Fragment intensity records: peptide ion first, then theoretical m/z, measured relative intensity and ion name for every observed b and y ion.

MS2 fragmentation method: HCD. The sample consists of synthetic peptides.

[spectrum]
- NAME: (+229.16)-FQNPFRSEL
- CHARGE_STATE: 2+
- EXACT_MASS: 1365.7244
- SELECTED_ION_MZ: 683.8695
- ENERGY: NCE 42
m/e | rel_int | Ion
--- | --- | ---
132.10 | 5 | y(1)+
348.18 | 4 | y(3)+
377.24 | 44 | b(1)+
504.28 | 8 | y(4)+
505.30 | 56 | b(2)+
510.28 | 14 | b(6)++
553.80 | 3 | b(7)++
618.32 | 9 | b(8)++
619.34 | 100 | b(3)+
651.35 | 2 | y(5)+
716.39 | 4 | b(4)+
748.40 | 19 | y(6)+
862.44 | 9 | y(7)+
863.46 | 11 | b(5)+
990.50 | 7 | y(8)+

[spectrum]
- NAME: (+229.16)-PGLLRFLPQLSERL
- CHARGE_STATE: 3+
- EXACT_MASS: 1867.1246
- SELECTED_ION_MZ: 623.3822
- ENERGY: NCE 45
m/e | rel_int | Ion
--- | --- | ---
132.10 | 4 | y(1)+
288.20 | 34 | y(2)+
383.76 | 56 | b(5)++
384.24 | 43 | b(2)+
421.74 | 6 | y(7)++
457.29 | 14 | b(6)++
497.33 | 100 | b(3)+
504.28 | 28 | y(4)+
513.84 | 43 | b(7)++
562.36 | 8 | b(8)++
610.41 | 33 | b(4)+
617.36 | 15 | y(5)+
626.39 | 42 | b(9)++
682.93 | 9 | b(10)++
686.41 | 5 | y(11)++
745.42 | 14 | y(6)+
842.47 | 85 | y(7)+
955.56 | 14 | y(8)+
1102.63 | 15 | y(9)+

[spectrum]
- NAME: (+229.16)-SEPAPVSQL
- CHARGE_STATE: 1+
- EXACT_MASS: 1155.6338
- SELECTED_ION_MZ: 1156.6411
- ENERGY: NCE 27
m/e | rel_int | Ion
--- | --- | ---
317.20 | 7 | b(1)+
347.19 | 3 | y(3)+
446.24 | 67 | b(2)+
543.31 | 44 | y(5)+
614.33 | 100 | b(4)+
711.40 | 63 | y(7)+
810.46 | 53 | b(6)+
840.45 | 9 | y(8)+
897.49 | 22 | b(7)+
1025.55 | 38 | b(8)+

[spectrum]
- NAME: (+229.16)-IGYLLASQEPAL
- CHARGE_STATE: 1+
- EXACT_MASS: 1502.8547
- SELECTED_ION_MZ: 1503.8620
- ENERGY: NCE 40
m/e | rel_int | Ion
--- | --- | ---
203.14 | 2 | y(2)+
300.19 | 4 | y(3)+
343.25 | 27 | b(1)+
400.28 | 58 | b(2)+
563.34 | 100 | b(3)+
676.42 | 57 | b(4)+
789.51 | 27 | b(5)+
860.54 | 12 | b(6)+
947.58 | 4 | b(7)+
1075.63 | 1 | b(8)+

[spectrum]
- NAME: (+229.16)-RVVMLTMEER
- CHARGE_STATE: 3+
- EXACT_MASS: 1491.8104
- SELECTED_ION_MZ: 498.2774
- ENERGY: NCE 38
m/e | rel_int | Ion
--- | --- | ---
175.12 | 89 | y(1)+
193.64 | 27 | b(1)++
243.17 | 6 | b(2)++
292.71 | 13 | b(3)++
304.16 | 100 | y(2)+
358.23 | 31 | b(4)++
386.27 | 8 | b(1)+
414.77 | 21 | b(5)++
433.20 | 21 | y(3)+
465.29 | 54 | b(6)++
530.81 | 33 | b(7)++
564.24 | 39 | y(4)+
584.41 | 9 | b(3)+
595.34 | 71 | b(8)++
659.86 | 13 | b(9)++
665.29 | 74 | y(5)+
715.45 | 14 | b(4)+
778.38 | 32 | y(6)+
828.53 | 10 | b(5)+
909.42 | 17 | y(7)+
929.58 | 15 | b(6)+
1008.49 | 8 | y(8)+
1060.62 | 4 | b(7)+

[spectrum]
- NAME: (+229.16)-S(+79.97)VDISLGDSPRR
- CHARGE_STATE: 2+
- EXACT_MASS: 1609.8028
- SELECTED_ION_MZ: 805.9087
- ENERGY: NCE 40
m/e | rel_int | Ion
--- | --- | ---
175.12 | 100 | y(1)+
331.22 | 3 | y(2)+
397.17 | 6 | b(1)+
428.27 | 5 | y(3)+
500.78 | 4 | y(9)++
515.30 | 27 | y(4)+
558.29 | 2 | y(10)++
611.26 | 5 | b(3)+
1000.55 | 8 | y(9)+

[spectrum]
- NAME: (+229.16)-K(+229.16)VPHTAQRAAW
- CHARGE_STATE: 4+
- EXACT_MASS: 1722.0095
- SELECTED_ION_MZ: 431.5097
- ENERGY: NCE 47
m/e | rel_int | Ion
--- | --- | ---
205.10 | 7 | y(1)+
276.13 | 2 | y(2)+
294.22 | 100 | b(1)++
307.54 | 2 | b(4)+++
341.22 | 2 | b(5)+++
343.75 | 93 | b(2)++
392.28 | 5 | b(3)++
460.81 | 6 | b(4)++
503.27 | 2 | y(4)+
511.33 | 2 | b(5)++
587.43 | 7 | b(1)+
631.33 | 5 | y(5)+
686.50 | 2 | b(2)+
702.37 | 8 | y(6)+
803.42 | 3 | y(7)+

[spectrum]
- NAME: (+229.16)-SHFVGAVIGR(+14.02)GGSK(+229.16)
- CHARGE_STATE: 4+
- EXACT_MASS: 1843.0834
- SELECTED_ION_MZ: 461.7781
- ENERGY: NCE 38
m/e | rel_int | Ion
--- | --- | ---
227.63 | 15 | b(2)++
301.17 | 12 | b(3)++
317.20 | 15 | b(1)+
350.70 | 2 | b(4)++
376.28 | 2 | y(1)+
379.21 | 8 | b(5)++
402.75 | 6 | y(6)++
414.73 | 2 | b(6)++
454.26 | 100 | b(2)+
459.29 | 15 | y(7)++
463.31 | 1 | y(2)+
508.82 | 10 | y(8)++
520.33 | 2 | y(3)+
544.34 | 10 | y(9)++
572.85 | 82 | y(10)++
577.35 | 13 | y(4)+
601.33 | 13 | b(3)+
622.39 | 23 | y(11)++
695.92 | 2 | y(12)++
757.42 | 1 | b(5)+
828.46 | 1 | b(6)+

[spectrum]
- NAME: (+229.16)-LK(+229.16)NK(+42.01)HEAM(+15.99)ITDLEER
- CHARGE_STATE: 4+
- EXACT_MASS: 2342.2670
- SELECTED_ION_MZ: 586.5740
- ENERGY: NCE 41
m/e | rel_int | Ion
--- | --- | ---
175.12 | 41 | y(1)+
304.16 | 46 | y(2)+
328.89 | 4 | b(4)+++
331.16 | 1 | y(5)++
343.25 | 5 | b(1)+
350.76 | 5 | b(2)++
374.58 | 41 | b(5)+++
407.78 | 18 | b(3)++
417.59 | 100 | b(6)+++
433.20 | 13 | y(3)+
441.27 | 54 | b(7)+++
490.28 | 19 | b(8)+++
492.83 | 91 | b(4)++
546.29 | 56 | y(4)+
561.36 | 59 | b(5)++
625.88 | 38 | b(6)++
661.32 | 31 | y(5)+
661.40 | 19 | b(7)++
700.51 | 2 | b(2)+
734.92 | 5 | b(8)++
762.36 | 50 | y(6)+
814.56 | 3 | b(3)+
875.45 | 19 | y(7)+
984.66 | 3 | b(4)+